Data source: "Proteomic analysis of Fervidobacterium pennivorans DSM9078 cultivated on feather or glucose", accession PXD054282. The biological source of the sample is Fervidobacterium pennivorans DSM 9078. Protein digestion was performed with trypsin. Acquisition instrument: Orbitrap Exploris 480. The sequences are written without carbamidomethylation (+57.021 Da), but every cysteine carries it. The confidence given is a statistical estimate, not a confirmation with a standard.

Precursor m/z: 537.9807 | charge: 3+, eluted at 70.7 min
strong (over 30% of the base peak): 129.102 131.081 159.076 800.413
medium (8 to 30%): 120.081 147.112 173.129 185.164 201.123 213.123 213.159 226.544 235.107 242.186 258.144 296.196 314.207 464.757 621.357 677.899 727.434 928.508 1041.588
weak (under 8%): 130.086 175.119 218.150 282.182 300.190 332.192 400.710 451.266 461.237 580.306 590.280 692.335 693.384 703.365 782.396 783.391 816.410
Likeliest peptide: SAVLSLLKPIEENAK (0.99)
Calculated monoisotopic mass: 1610.9243 Da
Share of listed intensity explained: 84%
Bonds covered: 12 of 14
Organism: Fervidobacterium pennivorans
Order not fixed by the main ion series: S1-A2, S5-L6
Assignments:
y1 +K	147.112
y2 +A	218.150
y3 +N	332.192
y4 +E	461.237
y5 +E	590.280
y6 +I	703.365
y7 +P	800.413
y7++	400.710
y8 +K	928.508
y8++	464.757
y9 +L	1041.588
y11++ +SL	621.357
y12++ +L	677.899
y13++ +V	727.434
b2 +SA	159.076
b3 +V	258.144
y1-H2O	129.102
y1-NH3	130.086
y2-NH3	201.123
y7-H2O	782.396
y7-NH3	783.391
a2	131.081
int VL-CO	185.164
int VL	213.159
int LK	242.186
int VLS-H2O	282.182
int LSL-H2O	296.196
int VLS	300.190
int LSL	314.207